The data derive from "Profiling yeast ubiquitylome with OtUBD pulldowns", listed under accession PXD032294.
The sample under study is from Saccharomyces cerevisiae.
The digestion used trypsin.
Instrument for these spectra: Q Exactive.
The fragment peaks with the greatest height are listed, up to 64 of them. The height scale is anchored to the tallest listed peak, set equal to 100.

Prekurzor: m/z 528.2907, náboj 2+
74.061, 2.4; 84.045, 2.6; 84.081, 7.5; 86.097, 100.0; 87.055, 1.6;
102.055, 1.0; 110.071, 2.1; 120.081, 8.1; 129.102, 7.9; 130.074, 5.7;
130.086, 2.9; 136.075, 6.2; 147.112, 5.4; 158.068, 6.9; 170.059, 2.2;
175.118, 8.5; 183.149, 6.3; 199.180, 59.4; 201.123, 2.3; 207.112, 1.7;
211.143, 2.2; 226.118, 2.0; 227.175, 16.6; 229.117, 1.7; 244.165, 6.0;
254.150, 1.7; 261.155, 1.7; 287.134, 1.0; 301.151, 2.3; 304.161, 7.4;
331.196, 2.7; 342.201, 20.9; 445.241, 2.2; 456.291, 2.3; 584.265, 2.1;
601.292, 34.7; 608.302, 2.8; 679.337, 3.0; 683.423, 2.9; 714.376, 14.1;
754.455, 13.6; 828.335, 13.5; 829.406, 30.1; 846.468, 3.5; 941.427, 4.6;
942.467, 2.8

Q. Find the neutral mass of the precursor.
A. Result 1054.567 Da; calc: (m/z − 1.00728) × 2.

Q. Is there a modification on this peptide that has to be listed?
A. Nope.

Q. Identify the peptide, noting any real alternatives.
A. LIDLPAEER
Conf.: very high
Other candidates: n/a

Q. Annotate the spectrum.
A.
ion	m/z
Imm-E-H2O	84.045
Imm-L/I	86.097
Imm-E	102.055
y1	175.118
internal LP-CO	183.149
a2	199.180
internal ID-CO	201.123
internal LP	211.143
b2	227.175
internal ID	229.117
y2-NH3	287.134
y5++	301.151
y2	304.161
b3	342.201
y5-NH3	584.265
y5	601.292
y6	714.376
y7	829.406
Probably co-isolated: ILC[Methylthio]AYNSPK [z=2] - y1 147.112, y2 244.165, y3 331.196, y4 445.241, y5 608.302, y6 679.337, y7 828.335